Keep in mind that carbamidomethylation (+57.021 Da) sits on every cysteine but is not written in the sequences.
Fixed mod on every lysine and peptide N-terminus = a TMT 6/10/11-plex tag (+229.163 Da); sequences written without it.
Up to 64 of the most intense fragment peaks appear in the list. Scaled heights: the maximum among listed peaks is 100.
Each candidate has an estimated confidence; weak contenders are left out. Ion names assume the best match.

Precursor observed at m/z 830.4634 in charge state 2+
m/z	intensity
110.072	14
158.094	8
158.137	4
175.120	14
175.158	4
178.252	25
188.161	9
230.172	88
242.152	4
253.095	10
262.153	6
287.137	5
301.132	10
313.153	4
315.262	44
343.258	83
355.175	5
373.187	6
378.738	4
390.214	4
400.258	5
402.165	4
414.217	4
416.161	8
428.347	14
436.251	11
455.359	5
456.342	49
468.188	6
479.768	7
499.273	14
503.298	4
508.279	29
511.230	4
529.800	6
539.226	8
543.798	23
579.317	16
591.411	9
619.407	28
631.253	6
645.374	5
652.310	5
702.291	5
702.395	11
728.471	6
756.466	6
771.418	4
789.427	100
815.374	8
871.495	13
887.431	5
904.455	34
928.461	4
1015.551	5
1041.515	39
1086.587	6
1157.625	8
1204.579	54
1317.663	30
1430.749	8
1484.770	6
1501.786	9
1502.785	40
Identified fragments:
175.120: y1 +R
262.153: y2 +S
390.214: y3 +Q
503.298: y4 +L
645.374: y6 +AA
702.395: y7 +G
789.427: y8 +S
904.455: y9 +D
1041.515: y10 +H
1204.579: y11 +Y
1317.663: y12 +I
343.258: b1 +L
456.342: b2 +I
619.407: b3 +Y
756.466: b4 +H
871.495: b5 +D
479.768: b6++ +S
1015.551: b7 +G
508.279: b7++
1086.587: b8 +A
543.798: b8++
1157.625: b9 +A
579.317: b9++
158.094: y1-NH3
373.187: y3-NH3
771.418: y8-H2O
887.431: y9-NH3
499.273: b7-H2O++
315.262: a1
428.347: a2
591.411: a3
728.471: a4
242.152: internal-LQ
253.095: internal-HD
287.137: internal-SGAA
301.132: internal-YH
414.217: internal-IYH
416.161: internal-YHD
110.072: imm H
230.172: whole tag
Top hit: LIYHDSGAALQSR
Confidence: almost certain, 99%
Monoisotopic mass: 1658.8943 Da
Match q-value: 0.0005
Protein match: Molybdopterin oxidoreductase (Dhaf_1950, B8FR75)
Protein positions: 476-488
Neutral mass: 1658.912 Da
Residues the ladder does not order: none

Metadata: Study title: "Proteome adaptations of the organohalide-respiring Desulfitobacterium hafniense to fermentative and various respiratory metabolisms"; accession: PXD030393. Organism: Desulfitobacterium hafniense DCB-2. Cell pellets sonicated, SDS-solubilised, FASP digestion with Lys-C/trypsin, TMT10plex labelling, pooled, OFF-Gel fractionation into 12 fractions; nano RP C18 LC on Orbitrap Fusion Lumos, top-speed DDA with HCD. Conditions of this sample: strain: DCB-2; material: cells; extract: OFF-Gel peptide fraction; fraction: 09. Enzyme used for proteolysis: trypsin. Mass spectrometer: Orbitrap Fusion Lumos. Fragmentation method: HCD.